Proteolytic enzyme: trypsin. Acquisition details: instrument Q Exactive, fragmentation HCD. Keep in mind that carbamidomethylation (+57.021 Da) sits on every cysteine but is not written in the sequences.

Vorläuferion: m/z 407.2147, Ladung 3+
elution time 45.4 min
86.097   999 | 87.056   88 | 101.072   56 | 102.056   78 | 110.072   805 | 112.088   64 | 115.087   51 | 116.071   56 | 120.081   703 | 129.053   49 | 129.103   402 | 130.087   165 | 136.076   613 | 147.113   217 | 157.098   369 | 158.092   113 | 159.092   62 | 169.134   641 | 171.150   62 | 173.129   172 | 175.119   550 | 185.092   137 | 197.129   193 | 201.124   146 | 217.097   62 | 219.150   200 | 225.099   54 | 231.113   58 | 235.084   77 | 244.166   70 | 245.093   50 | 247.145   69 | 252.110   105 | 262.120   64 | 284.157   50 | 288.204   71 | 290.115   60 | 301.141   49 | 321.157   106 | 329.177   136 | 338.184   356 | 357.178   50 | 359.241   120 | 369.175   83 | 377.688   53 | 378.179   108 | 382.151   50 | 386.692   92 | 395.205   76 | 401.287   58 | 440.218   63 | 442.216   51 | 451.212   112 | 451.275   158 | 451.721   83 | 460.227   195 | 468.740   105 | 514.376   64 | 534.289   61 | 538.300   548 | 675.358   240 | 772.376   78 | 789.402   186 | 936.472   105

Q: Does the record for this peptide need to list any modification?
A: No reportable modification.

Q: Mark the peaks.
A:
mz,ion
175.119,y(1) +R
338.184,y(2) +Y
538.300,y(4) +SL
675.358,y(5) +H
789.402,y(6) +N
395.205,y(6)++
936.472,y(7) +F
468.740,y(7)++
185.092,b(2) +SP
158.092,y(1)-NH3
321.157,y(2)-NH3
329.177,y(5)-H2O++
772.376,y(6)-NH3
386.692,y(6)-NH3++
460.227,y(7)-NH3++
157.098,a(2)
169.134,PV-CO internal
173.129,SL-CO internal
197.129,PV internal
201.124,SL internal
219.150,VF-CO internal
225.099,HS internal
247.145,VF internal
252.110,NH internal
262.120,FN internal
86.097,immonium L/I
87.056,immonium N
110.072,immonium H
112.088,immonium R-NH3
120.081,immonium F
136.076,immonium Y

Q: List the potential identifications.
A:
- SPVFNHSLYR, very strong, 99%

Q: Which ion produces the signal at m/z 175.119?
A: m/z 175.119 is y(1): the last residue (R), charge 1+.

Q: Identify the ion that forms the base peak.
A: The m/z 86.097 peak is immonium L/I, meaning the immonium ion of leucine or isoleucine.

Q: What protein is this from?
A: Mediator of RNA polymerase II transcription subunit 15 (MED15, Q96RN5), residues 631 to 640.